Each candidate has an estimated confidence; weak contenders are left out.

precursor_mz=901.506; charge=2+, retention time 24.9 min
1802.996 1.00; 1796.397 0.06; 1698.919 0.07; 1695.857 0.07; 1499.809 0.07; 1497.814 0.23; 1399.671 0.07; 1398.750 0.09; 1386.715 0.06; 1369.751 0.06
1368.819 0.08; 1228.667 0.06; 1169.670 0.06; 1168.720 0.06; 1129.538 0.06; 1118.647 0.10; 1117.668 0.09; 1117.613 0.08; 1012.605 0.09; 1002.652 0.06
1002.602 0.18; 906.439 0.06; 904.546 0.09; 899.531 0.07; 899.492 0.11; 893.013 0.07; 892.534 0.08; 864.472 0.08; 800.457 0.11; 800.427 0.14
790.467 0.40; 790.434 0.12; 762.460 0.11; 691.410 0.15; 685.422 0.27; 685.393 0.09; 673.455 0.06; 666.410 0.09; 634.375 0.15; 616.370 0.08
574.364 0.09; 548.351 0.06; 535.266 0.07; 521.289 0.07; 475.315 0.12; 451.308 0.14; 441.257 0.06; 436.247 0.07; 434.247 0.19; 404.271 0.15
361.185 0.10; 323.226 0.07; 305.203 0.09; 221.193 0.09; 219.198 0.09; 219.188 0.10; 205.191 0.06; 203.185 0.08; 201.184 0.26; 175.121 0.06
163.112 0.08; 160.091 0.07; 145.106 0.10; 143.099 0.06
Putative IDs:
#1 (+304.21)-ESLGVIVN(+0.98)SFK(+304.21) [0.99]
Theoretical neutral mass: 1801.0447 Da
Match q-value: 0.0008
Observed mass: 1800.997 Da
Stretches of unproven order: S9-F10
Fragment ions: y1 451.308 | y3 685.422 | y4 800.457 | y5 899.531 | y6 1012.605 | y8 1168.720 | y10 1368.819 | b1 434.247 | b2 521.289 | b3 634.375 | b4 691.410 | b5 790.467 | b7 1002.602 | b8 1117.668 | y5-H2O(2+) 441.257 | b3-H2O 616.370 | p-H2O(2+) 892.534 | p-NH3(2+) 893.013

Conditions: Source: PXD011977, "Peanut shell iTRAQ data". Taxonomy: Arachis hypogaea. Recorded for this sample: run type: fraction series; material: shell; extract: high-pH reversed-phase peptide fraction; itraq channels: mixed treatment conditions. Digested with trypsin. Spectra from TripleTOF 5600.